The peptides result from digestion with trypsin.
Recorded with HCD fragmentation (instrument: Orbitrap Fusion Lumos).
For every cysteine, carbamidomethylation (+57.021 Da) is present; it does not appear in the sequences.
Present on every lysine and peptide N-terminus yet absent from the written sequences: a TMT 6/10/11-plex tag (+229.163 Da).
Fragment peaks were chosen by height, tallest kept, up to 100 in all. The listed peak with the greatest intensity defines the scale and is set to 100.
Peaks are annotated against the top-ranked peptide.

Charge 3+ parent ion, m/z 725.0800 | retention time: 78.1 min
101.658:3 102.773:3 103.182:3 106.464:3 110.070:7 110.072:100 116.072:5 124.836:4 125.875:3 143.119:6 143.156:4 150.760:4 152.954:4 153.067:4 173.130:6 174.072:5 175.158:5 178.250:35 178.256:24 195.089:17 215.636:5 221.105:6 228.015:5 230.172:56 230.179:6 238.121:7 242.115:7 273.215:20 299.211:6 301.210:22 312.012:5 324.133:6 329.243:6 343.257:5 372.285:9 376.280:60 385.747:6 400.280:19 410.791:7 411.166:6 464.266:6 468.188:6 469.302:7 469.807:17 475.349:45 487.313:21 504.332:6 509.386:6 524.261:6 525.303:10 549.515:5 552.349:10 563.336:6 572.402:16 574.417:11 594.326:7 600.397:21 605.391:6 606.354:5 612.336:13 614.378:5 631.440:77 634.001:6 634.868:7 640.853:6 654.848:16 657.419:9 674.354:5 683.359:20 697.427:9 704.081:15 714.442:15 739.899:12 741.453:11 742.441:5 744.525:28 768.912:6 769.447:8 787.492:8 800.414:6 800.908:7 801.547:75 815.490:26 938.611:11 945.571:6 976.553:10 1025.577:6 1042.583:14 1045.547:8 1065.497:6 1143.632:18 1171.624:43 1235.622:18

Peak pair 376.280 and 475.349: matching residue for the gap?
Observed 99.069, residue mass 99.068, matched to valine (V).

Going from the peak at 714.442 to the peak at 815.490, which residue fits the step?
For a gap of 101.048, the match is threonine (T), with residue mass 101.048.

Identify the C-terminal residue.
Lysine, written K.

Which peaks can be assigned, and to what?
376.280: y1, 475.349: y2, 574.417: y3, 631.440: y4, 744.525: y5, 801.547: y6, 938.611: y7, 469.807: y7²⁺, 606.354: y10²⁺, 301.210: b1, 400.280: b2, 487.313: b3, 600.397: b4, 657.419: b5, 714.442: b6, 815.490: b7, 1235.622: b11, 800.414: b15²⁺, 469.302: b3-H2O, 1042.583: b10-CH4SO, 1171.624: b11-CH4SO, 273.215: a1, 372.285: a2, 572.402: a4, 787.492: a7, 195.089: HG internal, 324.133: GEH internal, 411.166: SGEH internal, 110.072: Imm-H, 230.172: intact tag

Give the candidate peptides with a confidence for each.
AVSLGGTM[+15.9949]SGEHGIGVVK 99%

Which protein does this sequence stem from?
D-lactate dehydrogenase (Cytochrome) (Dhaf_4382, B8FVI5), residues 405 to 422.

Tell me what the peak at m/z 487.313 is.
For m/z 487.313, the assignment is b3: the first 3 residues (AVS), charge 1+.

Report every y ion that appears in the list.
y1, y2, y3, y4, y5, y6, y7 and y10.

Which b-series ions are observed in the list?
b1, b2, b3, b4, b5, b6, b7, b11 and b15.